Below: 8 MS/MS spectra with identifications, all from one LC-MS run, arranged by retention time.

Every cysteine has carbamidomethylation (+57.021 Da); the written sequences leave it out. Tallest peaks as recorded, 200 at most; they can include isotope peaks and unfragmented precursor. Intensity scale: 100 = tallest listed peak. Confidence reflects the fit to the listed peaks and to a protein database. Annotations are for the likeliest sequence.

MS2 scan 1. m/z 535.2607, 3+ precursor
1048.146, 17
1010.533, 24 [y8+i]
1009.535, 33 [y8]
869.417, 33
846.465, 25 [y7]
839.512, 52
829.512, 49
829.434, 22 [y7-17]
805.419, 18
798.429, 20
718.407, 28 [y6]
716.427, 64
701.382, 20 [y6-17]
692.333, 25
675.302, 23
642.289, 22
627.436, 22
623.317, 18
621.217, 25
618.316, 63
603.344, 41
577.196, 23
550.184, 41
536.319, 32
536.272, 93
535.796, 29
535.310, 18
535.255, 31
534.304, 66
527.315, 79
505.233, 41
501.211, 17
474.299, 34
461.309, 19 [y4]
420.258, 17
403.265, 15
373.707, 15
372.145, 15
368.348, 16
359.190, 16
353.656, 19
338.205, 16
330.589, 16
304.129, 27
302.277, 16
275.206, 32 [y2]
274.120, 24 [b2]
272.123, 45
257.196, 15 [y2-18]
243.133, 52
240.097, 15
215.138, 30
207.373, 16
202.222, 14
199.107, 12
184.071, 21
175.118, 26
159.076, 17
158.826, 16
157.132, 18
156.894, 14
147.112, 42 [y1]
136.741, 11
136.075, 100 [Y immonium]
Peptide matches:
  LCSSFYQQESVKK [very strong, 99%]
Molecular formula: C70H110N18O23S | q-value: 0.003

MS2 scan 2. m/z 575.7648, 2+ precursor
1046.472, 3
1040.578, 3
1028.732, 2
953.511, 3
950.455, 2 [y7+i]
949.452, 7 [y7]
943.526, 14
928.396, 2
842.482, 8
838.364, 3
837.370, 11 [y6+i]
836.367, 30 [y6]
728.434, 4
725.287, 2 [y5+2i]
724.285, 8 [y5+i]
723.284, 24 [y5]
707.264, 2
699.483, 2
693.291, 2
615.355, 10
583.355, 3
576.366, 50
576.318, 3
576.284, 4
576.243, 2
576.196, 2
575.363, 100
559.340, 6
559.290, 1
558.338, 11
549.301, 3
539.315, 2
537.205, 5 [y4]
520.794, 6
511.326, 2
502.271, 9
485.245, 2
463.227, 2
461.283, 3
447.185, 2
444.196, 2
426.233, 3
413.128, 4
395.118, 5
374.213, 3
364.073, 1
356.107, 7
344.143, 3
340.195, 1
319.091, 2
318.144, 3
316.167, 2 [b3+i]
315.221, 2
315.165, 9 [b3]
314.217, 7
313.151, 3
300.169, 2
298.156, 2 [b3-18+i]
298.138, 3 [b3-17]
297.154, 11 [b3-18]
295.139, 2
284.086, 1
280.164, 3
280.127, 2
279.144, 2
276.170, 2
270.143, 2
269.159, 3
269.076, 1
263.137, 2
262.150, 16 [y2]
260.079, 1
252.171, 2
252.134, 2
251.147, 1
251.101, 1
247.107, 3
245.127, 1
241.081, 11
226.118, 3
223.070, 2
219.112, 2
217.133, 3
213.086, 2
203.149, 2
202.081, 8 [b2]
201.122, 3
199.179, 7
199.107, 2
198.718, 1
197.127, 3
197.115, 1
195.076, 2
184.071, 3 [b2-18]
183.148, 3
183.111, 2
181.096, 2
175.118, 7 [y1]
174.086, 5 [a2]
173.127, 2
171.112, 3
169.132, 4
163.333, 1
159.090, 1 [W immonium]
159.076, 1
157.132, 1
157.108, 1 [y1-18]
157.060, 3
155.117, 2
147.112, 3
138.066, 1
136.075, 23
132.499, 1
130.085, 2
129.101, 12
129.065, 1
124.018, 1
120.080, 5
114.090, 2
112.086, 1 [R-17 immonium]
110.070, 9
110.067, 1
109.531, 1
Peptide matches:
  NSIIWCDSR [very strong, 99%]
Molecular formula: C48H75N15O16S | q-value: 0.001

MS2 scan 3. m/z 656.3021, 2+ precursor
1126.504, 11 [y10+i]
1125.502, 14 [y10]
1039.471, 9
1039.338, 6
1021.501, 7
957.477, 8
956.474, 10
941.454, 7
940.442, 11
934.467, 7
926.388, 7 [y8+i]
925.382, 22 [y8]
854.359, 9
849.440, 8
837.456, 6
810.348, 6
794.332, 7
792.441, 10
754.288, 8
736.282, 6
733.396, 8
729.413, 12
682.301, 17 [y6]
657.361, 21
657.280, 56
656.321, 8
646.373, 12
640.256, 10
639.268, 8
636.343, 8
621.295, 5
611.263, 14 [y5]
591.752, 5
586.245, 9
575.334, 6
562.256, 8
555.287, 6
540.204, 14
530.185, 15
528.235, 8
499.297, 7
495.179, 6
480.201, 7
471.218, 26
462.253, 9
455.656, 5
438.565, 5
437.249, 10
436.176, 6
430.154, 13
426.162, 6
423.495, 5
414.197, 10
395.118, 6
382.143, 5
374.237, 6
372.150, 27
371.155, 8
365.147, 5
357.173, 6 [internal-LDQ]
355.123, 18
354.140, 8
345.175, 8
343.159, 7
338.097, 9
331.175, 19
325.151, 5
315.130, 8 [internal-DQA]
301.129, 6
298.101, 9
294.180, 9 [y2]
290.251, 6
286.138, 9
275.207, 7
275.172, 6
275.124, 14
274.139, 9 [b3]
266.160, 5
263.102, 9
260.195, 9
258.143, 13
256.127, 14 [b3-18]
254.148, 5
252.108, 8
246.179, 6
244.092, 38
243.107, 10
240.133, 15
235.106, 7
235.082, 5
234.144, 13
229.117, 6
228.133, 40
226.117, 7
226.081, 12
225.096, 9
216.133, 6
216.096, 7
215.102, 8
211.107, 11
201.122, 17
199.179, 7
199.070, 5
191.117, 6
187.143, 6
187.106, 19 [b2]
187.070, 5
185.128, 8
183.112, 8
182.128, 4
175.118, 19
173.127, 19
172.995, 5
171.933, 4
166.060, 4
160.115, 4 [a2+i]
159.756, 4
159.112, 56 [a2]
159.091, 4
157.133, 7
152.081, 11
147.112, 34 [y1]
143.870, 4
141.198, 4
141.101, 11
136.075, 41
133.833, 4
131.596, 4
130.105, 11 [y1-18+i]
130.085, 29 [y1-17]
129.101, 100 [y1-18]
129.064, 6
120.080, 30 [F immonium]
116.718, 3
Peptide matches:
  SVSLDQASDDFK [very strong, 99%]
Molecular formula: C55H86N14O23 | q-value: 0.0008

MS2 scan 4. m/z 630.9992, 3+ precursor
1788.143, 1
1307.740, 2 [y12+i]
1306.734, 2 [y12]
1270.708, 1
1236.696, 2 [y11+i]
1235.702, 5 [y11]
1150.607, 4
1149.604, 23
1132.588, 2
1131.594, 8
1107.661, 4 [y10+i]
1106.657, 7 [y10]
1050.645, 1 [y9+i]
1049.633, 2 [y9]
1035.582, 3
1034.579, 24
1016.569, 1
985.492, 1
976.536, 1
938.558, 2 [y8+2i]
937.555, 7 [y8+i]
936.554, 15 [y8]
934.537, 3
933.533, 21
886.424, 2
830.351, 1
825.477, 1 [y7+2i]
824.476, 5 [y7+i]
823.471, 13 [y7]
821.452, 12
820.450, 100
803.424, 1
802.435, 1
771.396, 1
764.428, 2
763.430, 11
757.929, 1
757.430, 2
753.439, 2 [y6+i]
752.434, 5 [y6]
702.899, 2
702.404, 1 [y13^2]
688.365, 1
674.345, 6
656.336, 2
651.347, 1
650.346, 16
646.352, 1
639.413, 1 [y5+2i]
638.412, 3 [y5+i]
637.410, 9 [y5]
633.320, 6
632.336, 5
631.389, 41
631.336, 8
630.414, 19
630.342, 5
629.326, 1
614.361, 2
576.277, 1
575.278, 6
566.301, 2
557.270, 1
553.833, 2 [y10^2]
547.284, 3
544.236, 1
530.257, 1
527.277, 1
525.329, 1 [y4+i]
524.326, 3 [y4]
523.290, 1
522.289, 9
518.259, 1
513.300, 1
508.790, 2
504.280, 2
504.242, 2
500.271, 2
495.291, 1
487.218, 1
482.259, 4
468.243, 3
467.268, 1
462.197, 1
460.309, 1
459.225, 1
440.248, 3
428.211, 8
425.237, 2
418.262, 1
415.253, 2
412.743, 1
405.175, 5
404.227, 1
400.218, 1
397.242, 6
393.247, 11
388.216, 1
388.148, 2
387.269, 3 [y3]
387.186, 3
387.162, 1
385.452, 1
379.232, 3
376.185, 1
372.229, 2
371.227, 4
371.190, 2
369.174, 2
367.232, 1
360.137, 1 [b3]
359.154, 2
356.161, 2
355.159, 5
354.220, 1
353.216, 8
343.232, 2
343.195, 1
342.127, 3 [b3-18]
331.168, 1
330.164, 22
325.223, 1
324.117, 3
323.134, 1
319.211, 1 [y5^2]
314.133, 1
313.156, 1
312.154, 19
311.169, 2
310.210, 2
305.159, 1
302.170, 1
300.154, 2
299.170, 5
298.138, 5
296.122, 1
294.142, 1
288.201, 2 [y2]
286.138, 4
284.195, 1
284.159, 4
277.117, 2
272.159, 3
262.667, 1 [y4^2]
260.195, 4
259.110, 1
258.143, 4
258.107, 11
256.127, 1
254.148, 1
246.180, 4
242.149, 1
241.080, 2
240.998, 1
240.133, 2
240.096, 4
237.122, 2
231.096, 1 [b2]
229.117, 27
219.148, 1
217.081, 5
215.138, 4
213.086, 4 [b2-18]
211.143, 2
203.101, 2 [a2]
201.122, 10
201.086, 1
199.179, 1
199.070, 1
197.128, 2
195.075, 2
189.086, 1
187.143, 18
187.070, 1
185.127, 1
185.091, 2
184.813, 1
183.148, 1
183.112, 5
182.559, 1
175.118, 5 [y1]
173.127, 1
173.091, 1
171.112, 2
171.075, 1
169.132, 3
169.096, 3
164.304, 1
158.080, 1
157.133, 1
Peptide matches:
  ETEQPAEGIIADLHVIR [strong, 90%]
Molecular formula: C82H135N23O28 | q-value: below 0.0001

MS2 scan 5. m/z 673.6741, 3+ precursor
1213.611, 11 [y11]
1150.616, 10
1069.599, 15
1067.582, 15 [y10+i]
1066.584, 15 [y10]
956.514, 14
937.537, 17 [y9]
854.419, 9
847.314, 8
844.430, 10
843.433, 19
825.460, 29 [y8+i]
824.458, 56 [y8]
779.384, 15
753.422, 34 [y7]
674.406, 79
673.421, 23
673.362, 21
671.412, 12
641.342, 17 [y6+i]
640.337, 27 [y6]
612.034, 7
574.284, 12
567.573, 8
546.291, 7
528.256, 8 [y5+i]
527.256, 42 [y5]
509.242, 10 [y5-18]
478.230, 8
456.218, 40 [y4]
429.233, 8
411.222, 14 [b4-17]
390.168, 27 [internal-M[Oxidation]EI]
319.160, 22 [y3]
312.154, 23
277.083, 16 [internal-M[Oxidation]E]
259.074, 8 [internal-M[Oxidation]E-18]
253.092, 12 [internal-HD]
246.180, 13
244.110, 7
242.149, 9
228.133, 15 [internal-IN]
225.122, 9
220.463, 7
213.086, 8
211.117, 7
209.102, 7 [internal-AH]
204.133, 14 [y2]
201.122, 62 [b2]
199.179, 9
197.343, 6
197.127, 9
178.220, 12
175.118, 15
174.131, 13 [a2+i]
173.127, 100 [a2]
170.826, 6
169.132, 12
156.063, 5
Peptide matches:
  SLINSSGFM[Oxidation]EIAIIAHDGK [very strong, 99%]
Molecular formula: C88H143N23O29S | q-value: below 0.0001

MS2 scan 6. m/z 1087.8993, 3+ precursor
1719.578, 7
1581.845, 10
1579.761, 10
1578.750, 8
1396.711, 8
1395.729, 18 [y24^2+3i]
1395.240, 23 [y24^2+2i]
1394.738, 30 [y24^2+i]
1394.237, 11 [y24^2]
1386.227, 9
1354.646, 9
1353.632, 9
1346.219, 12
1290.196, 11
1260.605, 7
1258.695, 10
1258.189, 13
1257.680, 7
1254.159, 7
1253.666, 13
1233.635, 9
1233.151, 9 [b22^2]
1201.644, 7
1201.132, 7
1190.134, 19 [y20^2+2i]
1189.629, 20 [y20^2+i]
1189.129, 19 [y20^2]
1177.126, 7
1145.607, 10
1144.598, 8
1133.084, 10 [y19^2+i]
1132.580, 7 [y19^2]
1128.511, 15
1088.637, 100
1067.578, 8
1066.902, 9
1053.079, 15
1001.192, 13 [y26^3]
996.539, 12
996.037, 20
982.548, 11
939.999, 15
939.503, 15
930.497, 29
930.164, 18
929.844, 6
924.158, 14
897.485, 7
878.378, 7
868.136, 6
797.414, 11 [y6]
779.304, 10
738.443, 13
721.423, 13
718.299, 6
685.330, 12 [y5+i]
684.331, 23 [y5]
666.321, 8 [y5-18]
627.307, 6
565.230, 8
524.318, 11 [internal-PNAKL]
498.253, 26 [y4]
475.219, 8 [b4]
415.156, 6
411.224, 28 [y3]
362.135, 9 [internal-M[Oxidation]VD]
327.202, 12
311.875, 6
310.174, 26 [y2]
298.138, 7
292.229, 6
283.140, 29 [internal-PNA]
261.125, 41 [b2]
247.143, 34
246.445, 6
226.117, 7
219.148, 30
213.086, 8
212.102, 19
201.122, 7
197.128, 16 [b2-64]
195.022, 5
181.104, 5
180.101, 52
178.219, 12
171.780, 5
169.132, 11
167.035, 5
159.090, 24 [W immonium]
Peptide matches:
  LM[Oxidation]VDPNAKLEEELIVRPTSEAIIWSTYK [strong, 90%]
Molecular formula: C147H237N35O46S | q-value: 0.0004

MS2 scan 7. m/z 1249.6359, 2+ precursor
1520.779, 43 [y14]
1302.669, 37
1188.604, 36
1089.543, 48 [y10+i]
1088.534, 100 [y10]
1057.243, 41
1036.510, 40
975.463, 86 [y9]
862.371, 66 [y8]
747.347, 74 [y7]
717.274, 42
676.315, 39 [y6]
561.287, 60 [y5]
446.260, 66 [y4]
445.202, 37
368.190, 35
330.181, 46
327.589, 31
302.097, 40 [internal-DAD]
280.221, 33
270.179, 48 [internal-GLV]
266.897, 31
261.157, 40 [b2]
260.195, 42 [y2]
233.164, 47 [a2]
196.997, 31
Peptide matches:
  FLANSLFANYGLVIIDADDADLK [strong, 90%]
Molecular formula: C115H176N26O36 | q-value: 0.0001

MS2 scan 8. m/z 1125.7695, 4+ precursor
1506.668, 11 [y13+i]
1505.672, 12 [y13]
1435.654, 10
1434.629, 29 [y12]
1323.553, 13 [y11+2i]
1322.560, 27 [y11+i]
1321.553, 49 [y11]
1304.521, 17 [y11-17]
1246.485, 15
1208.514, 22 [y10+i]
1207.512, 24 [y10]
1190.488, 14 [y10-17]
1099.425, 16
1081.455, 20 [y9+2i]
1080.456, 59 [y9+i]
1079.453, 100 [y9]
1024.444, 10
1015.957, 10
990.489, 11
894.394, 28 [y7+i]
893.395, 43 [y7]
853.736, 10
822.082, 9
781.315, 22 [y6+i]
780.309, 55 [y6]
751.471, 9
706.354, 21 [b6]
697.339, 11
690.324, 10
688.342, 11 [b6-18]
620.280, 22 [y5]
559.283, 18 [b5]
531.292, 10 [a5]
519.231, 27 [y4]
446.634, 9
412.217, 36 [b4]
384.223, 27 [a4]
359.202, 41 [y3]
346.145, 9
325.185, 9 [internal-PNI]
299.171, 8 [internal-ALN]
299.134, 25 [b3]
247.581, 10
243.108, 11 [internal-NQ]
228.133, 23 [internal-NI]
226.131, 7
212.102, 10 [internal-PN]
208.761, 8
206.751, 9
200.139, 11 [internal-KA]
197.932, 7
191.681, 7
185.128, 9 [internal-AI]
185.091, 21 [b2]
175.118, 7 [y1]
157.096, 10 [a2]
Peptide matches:
  SPNIFFPSVADHDDDFFDKAIEGAVLFALNQGEICTCPSR [strong, 90%]
Molecular formula: C200H295N51O64S2 | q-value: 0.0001

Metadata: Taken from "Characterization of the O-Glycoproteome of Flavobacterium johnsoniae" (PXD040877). Sample source (organism): Flavobacterium johnsoniae UW101. The study characterises the O-glycoproteome of the gliding Bacteroidota bacterium Flavobacterium johnsoniae, identifying glycosylation sites and the major glycan structure. Cells were fractionated into membrane (cell envelope), soluble and culture fluid fractions. Each fraction was separated by SDS-PAGE into 12 bands and analysed. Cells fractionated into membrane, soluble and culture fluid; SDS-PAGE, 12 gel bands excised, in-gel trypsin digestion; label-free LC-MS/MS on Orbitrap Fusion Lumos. Cleaved with trypsin. MS/MS acquired on Orbitrap Fusion Lumos.